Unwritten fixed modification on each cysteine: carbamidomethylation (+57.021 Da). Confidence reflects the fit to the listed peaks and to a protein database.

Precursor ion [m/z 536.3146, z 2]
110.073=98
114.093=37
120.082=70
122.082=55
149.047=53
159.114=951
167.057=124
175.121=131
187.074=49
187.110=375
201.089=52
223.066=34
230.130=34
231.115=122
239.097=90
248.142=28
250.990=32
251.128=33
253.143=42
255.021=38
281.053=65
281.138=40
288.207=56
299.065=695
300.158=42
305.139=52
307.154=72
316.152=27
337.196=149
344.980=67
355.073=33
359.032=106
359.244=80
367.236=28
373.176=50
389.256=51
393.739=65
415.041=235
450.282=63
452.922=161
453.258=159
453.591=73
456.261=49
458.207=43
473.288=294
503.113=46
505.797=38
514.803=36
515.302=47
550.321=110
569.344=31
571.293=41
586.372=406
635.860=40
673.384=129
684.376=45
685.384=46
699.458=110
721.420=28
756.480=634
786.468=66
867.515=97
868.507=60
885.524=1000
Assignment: SVEGLLNALR
Conf.: 0.99
Runners-up: none close
Modifications: none
Chemical formula: C46H82N14O15
Monoisotopic mass: 1070.6084 Da
Precursor mass error: +5.8 ppm
Share of listed intensity explained: 53%
Backbone bonds with an ion: 8 of 9
Neutral mass: 1070.615 Da
Order taken from the database: S1-V2
Marked peaks: 175.121 = y1; 288.207 = y2; 359.244 = y3; 473.288 = y4; 586.372 = y5; 699.458 = y6; 756.480 = y7; 885.524 = y8; 187.110 = b2; 316.152 = b3; 373.176 = b4; 456.261 = y4-NH3; 569.344 = y5-NH3; 867.515 = y8-H2O; 159.114 = a2; 187.074 = internal-EG; 300.158 = internal-EGL

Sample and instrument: Source species: Homo sapiens. Fragmentation method: HCD.